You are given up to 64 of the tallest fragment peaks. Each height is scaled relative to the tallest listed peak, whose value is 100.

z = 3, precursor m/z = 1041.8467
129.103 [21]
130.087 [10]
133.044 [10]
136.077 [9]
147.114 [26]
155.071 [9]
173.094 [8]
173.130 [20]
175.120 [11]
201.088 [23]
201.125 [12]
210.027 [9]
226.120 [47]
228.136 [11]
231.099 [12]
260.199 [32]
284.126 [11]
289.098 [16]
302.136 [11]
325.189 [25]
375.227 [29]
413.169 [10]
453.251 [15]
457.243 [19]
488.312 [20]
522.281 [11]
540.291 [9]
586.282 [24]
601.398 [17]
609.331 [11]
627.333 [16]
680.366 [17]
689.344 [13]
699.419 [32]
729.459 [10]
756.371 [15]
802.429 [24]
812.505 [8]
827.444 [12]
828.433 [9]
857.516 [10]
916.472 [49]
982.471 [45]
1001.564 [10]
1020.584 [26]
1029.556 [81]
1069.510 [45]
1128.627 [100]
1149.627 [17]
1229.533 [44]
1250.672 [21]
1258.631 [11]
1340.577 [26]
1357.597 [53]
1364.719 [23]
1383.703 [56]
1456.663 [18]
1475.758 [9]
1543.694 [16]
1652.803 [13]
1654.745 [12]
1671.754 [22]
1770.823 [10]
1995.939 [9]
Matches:
  VVHSEHLNLVPQVQSVQC(cam)SPEESFAFR, almost certain, 99%
Backbone bonds with an ion: 17 of 26 | Protein's organism: Homo sapiens | Precursor neutral mass: 3122.518 Da | Stretches of unproven order: V1-H6, P11-Q12, P20-E21, F24-F26
Assignments: {"y1+": 175.120, "y4+": 540.291, "y5+": 627.333, "y6+": 756.371, "y8+": 982.471, "y9+": 1069.510, "y10+": 1229.533, "y11+": 1357.597, "y12+": 1456.663, "y13+": 1543.694, "y14+": 1671.754, "y15+": 1770.823, "y17+": 1995.939, "b6+": 689.344, "b7+": 802.429, "b8+": 916.472, "b9+": 1029.556, "b10+": 1128.627, "y11-NH3+": 1340.577, "y14-NH3+": 1654.745, "a9+": 1001.564, "internal PQ": 226.120, "internal LN": 228.136, "internal QC(cam)": 289.098, "internal VPQ": 325.189, "internal PQVQ": 453.251, "C(cam) immonium": 133.044}

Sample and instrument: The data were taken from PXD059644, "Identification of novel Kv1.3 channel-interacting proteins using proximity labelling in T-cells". Sample origin: Homo sapiens. The sample: strain: Jurkat clone E6-1; material: cells; medium: RPMI-1640 with 10% FBS. The proteins underwent trypsin digestion. Spectra from Q Exactive. Charge deconvolution was applied to those fragments whose charge was readable.